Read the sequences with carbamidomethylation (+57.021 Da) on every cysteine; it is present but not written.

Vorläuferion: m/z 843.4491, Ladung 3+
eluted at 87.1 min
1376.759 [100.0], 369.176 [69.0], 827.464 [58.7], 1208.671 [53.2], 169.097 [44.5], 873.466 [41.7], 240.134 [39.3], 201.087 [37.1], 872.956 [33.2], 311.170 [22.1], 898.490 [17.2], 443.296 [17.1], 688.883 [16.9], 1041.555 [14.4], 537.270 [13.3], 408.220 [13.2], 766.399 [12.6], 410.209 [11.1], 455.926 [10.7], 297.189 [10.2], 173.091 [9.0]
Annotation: AP internal 169.097, a2 173.091, b2 201.087, APA internal 240.134, APAA internal 311.170, PAAE internal 369.176, b4-H2O 410.209, y4 443.296, PAAEPA internal 537.270, y15++ 688.883, b8-H2O 766.399, y8 827.464, y19++ 872.956, y9 898.490, y13 1208.671, y15 1376.759
Possible sequences:
1) AELNTALAPAAEPAPAAAAPSEAPAKK (high)
Mods: none; Mass error: -1.1 ppm; Bonds covered: 7 of 26; Taxon: Pseudomonas aeruginosa; Neutral mass: 2527.325 Da; Order not shown by the fragments: A1-E2, L3-A8, P9-E12, P13-A14, P15-A18, P20-A23, P24-K27

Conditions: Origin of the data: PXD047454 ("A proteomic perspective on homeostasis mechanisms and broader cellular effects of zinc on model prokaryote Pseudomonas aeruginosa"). Organism(s): Pseudomonas aeruginosa PAO1. Recorded for this sample: material: cells; medium: M9 minimal medium; time: 16 h (mid-log phase). For digestion, trypsin was used. Instrument | Q Exactive.